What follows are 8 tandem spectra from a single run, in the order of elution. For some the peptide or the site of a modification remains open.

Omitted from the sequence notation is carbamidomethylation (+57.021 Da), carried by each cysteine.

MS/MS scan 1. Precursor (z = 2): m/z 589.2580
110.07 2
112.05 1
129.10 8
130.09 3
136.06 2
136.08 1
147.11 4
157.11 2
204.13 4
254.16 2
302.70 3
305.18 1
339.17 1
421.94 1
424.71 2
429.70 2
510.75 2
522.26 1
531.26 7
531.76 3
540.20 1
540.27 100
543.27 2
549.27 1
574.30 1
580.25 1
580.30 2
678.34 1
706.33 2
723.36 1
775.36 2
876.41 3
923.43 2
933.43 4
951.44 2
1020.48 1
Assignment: RPASMYS[Phospho]TGK (confidence 0.98)
Molecular formula: C46H77N14O18PS
Peak identities:
| m/z | ion |
|---|---|
| 540.27 | p-98^2+ |
| 129.10 | y1-18 |
| 204.13 | y2 |
| 933.43 | b9-98 |
| 147.11 | y1 |
| 876.41 | b8-98 |
| 130.09 | y1-17 |
| 543.27 | b5 |
| 706.33 | b6 |
| 923.43 | y9-98 |
| 775.36 | b7-98 |
| 254.16 | b2 |
| 305.18 | y3 |
| 580.25 | p-18^2+ |
| 678.34 | a6 |
| 136.08 | immonium Y |

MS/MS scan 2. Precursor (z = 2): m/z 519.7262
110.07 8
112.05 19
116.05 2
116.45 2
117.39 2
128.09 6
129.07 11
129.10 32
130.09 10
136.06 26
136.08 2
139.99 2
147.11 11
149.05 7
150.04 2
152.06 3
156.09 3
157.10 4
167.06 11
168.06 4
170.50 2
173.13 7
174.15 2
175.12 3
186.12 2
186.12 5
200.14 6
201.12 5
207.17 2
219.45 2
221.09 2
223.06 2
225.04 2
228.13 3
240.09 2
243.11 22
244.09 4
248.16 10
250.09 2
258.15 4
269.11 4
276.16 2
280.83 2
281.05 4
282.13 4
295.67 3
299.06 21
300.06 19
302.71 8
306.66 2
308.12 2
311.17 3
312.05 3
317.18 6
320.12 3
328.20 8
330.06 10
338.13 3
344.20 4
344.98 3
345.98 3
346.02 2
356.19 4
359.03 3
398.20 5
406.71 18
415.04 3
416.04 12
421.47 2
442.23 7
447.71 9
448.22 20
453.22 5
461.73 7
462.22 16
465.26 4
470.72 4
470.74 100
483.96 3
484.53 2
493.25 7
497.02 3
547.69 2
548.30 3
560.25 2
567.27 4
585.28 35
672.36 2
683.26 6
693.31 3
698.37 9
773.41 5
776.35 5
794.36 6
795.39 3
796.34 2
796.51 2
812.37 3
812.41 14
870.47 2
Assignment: GANIHMS[Phospho]TK (confidence 0.98)
Molecular formula: C39H68N13O16PS
Peak identities:
| m/z | ion |
|---|---|
| 470.74 | p-98^2+ |
| 585.28 | y5-98 |
| 129.10 | y1-18 |
| 243.11 | b3 |
| 448.22 | y4-98 |
| 406.71 | y7-98^2+ |
| 812.41 | y7-98 |
| 129.07 | b2 |
| 147.11 | y1 |
| 248.16 | y2 |
| 130.09 | y1-17 |
| 698.37 | y6-98 |
| 328.20 | a4 |
| 110.07 | immonium H |
| 442.23 | y8-98^2+ |
| 493.25 | b5 |
| 683.26 | y5 |
| 200.14 | int(NI-28) |
| 794.36 | b8-98 |
| 317.18 | y3-98 |
| 356.19 | b4 |
| 269.11 | int(HM) |
| 465.26 | a5 |
| 693.31 | b7-98 |
| 228.13 | int(NI) |
| 796.34 | y6 |

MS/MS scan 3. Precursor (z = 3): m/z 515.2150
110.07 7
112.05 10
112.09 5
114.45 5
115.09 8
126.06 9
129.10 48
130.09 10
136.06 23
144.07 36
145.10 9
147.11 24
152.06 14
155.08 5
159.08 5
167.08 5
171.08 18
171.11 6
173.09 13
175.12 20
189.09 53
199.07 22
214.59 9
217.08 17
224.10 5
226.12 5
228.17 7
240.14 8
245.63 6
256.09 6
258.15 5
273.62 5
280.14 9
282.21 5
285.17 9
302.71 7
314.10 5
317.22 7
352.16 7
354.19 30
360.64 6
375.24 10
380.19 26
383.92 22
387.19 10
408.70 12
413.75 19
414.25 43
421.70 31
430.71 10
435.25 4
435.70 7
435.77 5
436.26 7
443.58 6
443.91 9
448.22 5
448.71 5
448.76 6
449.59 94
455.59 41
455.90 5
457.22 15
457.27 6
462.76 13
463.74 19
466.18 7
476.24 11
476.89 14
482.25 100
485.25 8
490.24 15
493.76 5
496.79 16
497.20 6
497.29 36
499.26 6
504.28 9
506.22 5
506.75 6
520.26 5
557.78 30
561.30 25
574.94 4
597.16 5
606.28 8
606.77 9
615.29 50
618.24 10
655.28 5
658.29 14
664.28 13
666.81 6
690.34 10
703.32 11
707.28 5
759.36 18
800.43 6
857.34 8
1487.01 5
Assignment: DTDSTGS[Phospho]PDRDGIK (confidence 0.85)
Molecular formula: C57H95N18O30P
Peak identities:
| m/z | ion |
|---|---|
| 189.09 | a2 |
| 615.29 | y12-98^2+ |
| 129.10 | y1-18 |
| 557.78 | y11-98^2+ |
| 147.11 | y1 |
| 199.07 | b2-18 |
| 463.74 | y9-98^2+ |
| 217.08 | b2 |
| 664.28 | y12^2+ |
| 130.09 | y1-17 |
| 606.77 | y11^2+ |
| 317.22 | y3 |
| 800.43 | y7 |
| 112.09 | immonium R-17 |
| 655.28 | y12-18^2+ |
| 314.10 | b3-18 |

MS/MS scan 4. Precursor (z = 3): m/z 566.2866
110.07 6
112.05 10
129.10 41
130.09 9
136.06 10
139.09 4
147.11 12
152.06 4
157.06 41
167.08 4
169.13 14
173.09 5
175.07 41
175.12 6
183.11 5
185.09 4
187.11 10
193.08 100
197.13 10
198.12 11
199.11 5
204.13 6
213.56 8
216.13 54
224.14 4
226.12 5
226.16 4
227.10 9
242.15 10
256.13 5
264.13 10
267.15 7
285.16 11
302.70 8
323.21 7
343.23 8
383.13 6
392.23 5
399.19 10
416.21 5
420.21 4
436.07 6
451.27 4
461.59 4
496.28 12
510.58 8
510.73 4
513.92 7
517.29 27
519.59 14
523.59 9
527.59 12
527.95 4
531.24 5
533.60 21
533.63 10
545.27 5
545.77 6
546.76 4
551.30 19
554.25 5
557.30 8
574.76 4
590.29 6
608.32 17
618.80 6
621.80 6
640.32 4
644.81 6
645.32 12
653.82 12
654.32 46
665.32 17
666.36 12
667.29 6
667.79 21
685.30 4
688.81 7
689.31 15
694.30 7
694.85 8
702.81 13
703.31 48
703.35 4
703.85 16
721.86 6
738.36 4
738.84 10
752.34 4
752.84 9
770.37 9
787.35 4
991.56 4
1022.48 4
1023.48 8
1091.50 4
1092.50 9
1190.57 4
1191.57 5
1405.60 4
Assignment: KDHNIPQES[Phospho]PKPVK (confidence 0.60)
Peak identities:
| m/z | ion |
|---|---|
| 216.13 | a2 |
| 129.10 | y1-18 |
| 608.32 | b5 |
| 496.28 | y9-98^2+ |
| 147.11 | y1 |
| 533.63 | p-98^3+ |
| 227.10 | b2-17 |
| 523.59 | y13^3+ |
| 130.09 | y1-17 |
| 343.23 | y3 |
| 545.77 | y9^2+ M+1 |
| 110.07 | immonium H |
| 545.27 | y9^2+ |
| 226.12 | b2-18 |
| 991.56 | y9-98 |

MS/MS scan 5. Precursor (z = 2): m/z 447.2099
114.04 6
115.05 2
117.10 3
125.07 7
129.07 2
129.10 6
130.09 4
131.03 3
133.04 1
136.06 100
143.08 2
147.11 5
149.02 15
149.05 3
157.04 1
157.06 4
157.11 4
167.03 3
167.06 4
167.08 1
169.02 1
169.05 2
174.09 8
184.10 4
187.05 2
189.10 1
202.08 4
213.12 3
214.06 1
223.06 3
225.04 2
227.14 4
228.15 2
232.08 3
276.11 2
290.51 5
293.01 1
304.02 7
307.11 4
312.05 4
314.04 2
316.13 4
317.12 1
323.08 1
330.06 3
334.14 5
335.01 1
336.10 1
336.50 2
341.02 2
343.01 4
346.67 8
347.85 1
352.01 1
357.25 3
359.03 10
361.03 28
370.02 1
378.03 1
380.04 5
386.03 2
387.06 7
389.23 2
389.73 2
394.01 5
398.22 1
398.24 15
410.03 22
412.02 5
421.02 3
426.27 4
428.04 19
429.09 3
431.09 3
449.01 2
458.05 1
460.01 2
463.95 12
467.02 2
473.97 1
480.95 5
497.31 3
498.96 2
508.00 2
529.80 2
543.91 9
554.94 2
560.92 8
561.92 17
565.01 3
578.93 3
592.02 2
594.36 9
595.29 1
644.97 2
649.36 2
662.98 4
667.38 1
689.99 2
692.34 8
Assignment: NSPAS[Phospho]PLK (confidence 0.90)
Molecular formula: C35H61N10O15P
Peak identities:
| m/z | ion |
|---|---|
| 594.36 | y6-98 |
| 346.67 | y6^2+ |
| 174.09 | a2 |
| 692.34 | y6 |
| 129.10 | y1-18 |
| 147.11 | y1 |
| 202.08 | b2 |
| 130.09 | y1-17 |
| 426.27 | y4-98 |
| 497.31 | y5-98 |
| 357.25 | y3 |
| 595.29 | y5 |
| 398.22 | p-98^2+ |

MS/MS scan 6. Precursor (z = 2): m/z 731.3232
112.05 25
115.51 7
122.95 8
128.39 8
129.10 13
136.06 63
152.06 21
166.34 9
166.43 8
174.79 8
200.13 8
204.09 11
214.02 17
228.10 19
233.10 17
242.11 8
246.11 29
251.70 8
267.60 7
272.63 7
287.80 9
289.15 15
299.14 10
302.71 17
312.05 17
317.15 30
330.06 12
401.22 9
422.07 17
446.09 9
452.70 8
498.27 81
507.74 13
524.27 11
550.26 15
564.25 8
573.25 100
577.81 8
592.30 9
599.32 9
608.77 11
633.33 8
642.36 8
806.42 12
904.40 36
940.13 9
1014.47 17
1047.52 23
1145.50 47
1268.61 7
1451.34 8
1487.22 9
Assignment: TSGAPGSPQT[Phospho]PPER (confidence 0.90)
Molecular formula: C57H93N18O25P
Peak identities:
| m/z | ion |
|---|---|
| 573.25 | y10^2+ |
| 498.27 | y4 |
| 1145.50 | y10 |
| 904.40 | y7 |
| 317.15 | b4 |
| 246.11 | b3 |
| 1047.52 | y10-98 |
| 228.10 | b3-18 |
| 289.15 | a4 |
| 806.42 | y7-98 |
| 524.27 | y10-98^2+ |
| 608.77 | y11^2+ |
| 299.14 | b4-18 |
| 401.22 | y3 |
| 452.70 | y7^2+ |
| 564.25 | y10-18^2+ |
| 242.11 | int(PGS) |

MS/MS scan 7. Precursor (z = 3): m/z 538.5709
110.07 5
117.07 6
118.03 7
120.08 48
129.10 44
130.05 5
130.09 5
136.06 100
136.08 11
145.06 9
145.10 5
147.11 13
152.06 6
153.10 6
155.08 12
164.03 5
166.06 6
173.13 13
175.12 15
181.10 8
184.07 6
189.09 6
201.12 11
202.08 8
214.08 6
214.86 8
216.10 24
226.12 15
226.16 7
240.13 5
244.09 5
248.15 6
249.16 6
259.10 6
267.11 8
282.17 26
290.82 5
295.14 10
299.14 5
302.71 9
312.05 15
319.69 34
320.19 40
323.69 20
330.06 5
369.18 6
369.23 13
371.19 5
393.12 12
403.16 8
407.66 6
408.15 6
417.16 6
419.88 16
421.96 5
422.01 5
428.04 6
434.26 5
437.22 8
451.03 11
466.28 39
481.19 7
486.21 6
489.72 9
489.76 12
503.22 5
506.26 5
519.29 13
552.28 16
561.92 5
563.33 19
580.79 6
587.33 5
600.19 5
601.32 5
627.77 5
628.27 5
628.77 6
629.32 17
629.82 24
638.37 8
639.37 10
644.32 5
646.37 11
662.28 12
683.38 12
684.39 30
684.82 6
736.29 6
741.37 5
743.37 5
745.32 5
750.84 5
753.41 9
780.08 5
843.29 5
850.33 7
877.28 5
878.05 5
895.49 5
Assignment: SGGGPGPSGSET[Phospho]PPPPR (confidence 0.95)
Molecular formula: C64H101N20O27P
Peak identities:
| m/z | ion |
|---|---|
| 466.28 | y4 |
| 282.17 | y5^2+ |
| 629.82 | y13-98^2+ M+1 |
| 323.69 | y6-98^2+ |
| 563.33 | y5 |
| 629.32 | y13-98^2+ |
| 552.28 | y11-98^2+ |
| 175.12 | y1 |
| 369.23 | y3 |
| 646.37 | y6-98 |
| 145.06 | b2 |
| 202.08 | b3 |
| 580.79 | y12-98^2+ |
| 259.10 | b4 |
| 117.07 | a2 |
| 184.07 | b3-18 |

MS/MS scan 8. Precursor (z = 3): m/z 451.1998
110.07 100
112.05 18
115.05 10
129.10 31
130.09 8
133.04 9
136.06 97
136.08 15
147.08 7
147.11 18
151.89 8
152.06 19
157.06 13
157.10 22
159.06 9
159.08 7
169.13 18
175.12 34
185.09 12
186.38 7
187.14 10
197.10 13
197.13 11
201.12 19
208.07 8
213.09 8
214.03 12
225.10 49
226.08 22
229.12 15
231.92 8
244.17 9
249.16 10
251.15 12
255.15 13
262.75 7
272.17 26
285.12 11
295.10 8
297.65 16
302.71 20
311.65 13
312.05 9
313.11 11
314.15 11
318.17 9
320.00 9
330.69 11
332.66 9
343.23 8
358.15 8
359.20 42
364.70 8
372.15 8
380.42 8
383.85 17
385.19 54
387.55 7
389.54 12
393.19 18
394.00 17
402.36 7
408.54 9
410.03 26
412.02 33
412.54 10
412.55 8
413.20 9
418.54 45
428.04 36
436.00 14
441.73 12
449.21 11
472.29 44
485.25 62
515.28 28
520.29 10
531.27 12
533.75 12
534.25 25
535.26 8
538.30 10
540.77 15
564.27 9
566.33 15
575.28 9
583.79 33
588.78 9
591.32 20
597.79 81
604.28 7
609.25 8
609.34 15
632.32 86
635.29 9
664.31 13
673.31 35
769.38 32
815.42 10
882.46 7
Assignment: SS[Phospho]QSLHCLSPR (confidence 0.75); S[Phospho]SQSLHCLSPR (confidence 0.20)
The peaks do not settle the modification site.
Peak identities (top candidate):
| m/z | ion |
|---|---|
| 110.07 | immonium H |
| 632.32 | y5 |
| 485.25 | y8^2+ |
| 385.19 | y6^2+ |
| 418.54 | p-98^3+ |
| 472.29 | y4 |
| 359.20 | y3 |
| 175.12 | y1 |
| 583.79 | y10-98^2+ |
| 769.38 | y6 |
| 272.17 | y2 |
| 540.77 | y9-17^2+ |
| 255.15 | y2-17 |
| 311.65 | b6-98^2+ |
| 157.06 | b2-98 |
| 441.73 | y7^2+ |
| 285.12 | b3-98 |
| 133.04 | immonium C(cam) |
| 372.15 | b4-98 |
| 882.46 | y7 |

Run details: The sample was sourced from Homo sapiens. The digestion used trypsin. How were the spectra acquired? On Q Exactive HF, using HCD.